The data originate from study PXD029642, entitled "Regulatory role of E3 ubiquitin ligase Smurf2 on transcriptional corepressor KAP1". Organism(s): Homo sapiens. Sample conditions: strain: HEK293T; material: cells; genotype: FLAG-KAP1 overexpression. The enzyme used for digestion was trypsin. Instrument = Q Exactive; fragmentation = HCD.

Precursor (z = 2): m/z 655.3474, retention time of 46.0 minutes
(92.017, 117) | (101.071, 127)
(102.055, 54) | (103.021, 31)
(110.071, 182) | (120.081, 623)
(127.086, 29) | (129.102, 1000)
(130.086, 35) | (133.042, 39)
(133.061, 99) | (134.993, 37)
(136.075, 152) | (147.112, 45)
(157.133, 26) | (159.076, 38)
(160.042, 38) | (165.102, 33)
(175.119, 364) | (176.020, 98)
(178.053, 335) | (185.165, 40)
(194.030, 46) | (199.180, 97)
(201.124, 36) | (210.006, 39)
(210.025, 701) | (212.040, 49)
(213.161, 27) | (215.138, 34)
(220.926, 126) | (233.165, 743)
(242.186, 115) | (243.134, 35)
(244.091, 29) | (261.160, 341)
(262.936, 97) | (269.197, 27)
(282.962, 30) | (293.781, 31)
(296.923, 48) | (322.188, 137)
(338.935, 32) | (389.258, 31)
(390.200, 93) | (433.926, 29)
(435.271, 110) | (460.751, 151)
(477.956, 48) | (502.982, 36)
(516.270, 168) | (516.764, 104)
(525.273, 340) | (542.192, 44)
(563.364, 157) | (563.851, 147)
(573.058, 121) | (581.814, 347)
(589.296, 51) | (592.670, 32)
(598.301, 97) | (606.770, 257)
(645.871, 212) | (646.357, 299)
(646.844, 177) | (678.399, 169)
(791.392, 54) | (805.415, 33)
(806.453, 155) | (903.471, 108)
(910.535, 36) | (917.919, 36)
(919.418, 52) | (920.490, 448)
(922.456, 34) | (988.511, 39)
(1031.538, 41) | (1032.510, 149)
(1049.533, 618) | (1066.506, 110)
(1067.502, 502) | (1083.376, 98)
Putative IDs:
- FLENQDKLFR, probability 99%
Modified residues: none
Formula: C60H92N16O17
Calculated mass: 1308.6826 Da
Share of listed intensity explained: 48%
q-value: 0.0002
Protein match: Zinc finger protein 300 (ZNF300, Q96RE9)
Location: 137-146
Observed mass: 1308.680 Da
Order taken from the database: none
Ions assigned: 175.12 = y1, 322.19 = y2, 435.27 = y3, 563.36 = y4, 678.40 = y5, 806.45 = y6, 920.49 = y7, 460.75 = y7(2+), 1049.53 = y8, 525.27 = y8(2+), 581.81 = y9(2+), 261.16 = b2, 390.20 = b3, 988.51 = b8, 903.47 = y7-NH3, 1031.54 = y8-H2O, 1032.51 = y8-NH3, 516.27 = y8-H2O(2+), 516.76 = y8-NH3(2+), 233.17 = a2, 215.14 = internal LE-CO, 242.19 = internal KL, 243.13 = internal LE, 244.09 = internal EN, 101.07 = immonium Q, 102.06 = immonium E, 120.08 = immonium F